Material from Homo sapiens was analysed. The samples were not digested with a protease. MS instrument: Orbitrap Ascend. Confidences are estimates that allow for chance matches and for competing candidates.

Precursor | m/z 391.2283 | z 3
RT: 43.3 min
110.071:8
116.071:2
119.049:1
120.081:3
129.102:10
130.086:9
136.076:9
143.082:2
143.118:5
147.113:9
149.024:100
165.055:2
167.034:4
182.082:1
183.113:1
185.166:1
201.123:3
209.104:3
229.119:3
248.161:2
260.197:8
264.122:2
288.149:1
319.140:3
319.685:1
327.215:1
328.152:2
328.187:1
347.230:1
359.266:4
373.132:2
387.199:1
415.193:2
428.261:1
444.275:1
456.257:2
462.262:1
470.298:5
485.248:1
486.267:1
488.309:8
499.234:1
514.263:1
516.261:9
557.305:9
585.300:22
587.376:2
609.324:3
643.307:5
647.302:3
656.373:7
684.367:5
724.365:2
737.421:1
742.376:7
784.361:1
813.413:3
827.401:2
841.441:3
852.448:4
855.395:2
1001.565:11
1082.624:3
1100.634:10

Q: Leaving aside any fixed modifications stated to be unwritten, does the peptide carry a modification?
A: No.

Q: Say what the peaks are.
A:
147.113	y1 +K
260.197	y2 +L
359.266	y3 +V
488.309	y4 +E
587.376	y5 +V
1001.565	y8 +REE
1100.634	y9 +V
327.215	b3 +AVR
456.257	b4 +E
585.300	b5 +E
684.367	b6 +V
813.413	b7 +E
129.102	y1-H2O
130.086	y1-NH3
470.298	y4-H2O
1082.624	y9-H2O
143.118	a2
428.261	a4
557.305	a5
656.373	a6
328.187	int(VEV)
415.193	int(REE)
514.263	int(VREE)

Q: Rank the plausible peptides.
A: AVREEVEVLK
P(correct): 99%
Likely co-fragmented peptide: RMIDMHAHY [z=3] - y1 182.082, b2 288.149, y2 319.140, b4 516.261, b5 647.302, b6 784.361, b7 855.395